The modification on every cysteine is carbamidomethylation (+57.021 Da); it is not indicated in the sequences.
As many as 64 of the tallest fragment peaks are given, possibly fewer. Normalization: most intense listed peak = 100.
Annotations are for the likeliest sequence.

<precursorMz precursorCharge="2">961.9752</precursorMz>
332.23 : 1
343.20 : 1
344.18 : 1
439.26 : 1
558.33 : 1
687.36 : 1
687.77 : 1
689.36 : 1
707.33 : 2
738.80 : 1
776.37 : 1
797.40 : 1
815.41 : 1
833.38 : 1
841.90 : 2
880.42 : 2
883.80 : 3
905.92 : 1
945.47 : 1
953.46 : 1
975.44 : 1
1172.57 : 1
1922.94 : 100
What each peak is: y3 332.23, y6 689.36, b3 344.18, b7 815.41, b4-H2O 439.26, b7-H2O 797.40, b8-NH3 945.47, b16-NH3 2+ 880.42, prec-NH3 2+ 953.46, prec 1922.94
Ranked matches: {"LETIQTEFNASQNDGKK": 0.90}
Molecular formula: C81H131N23O31; Calculated monoisotopic mass: 1921.9381 Da; Error: -1.2 ppm; Explained intensity: 86%; Cleavages seen: 4 of 16; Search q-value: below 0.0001; Source protein: Catalase-peroxidase (katG, A5FD11); Residues: 537-553; Organism: Flavobacterium johnsoniae

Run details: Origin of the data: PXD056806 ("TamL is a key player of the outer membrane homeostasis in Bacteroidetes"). The sample under study is from Flavobacterium johnsoniae. Sample conditions: medium: CYE medium. Digested with trypsin. The mass spectrometer was timsTOF Pro.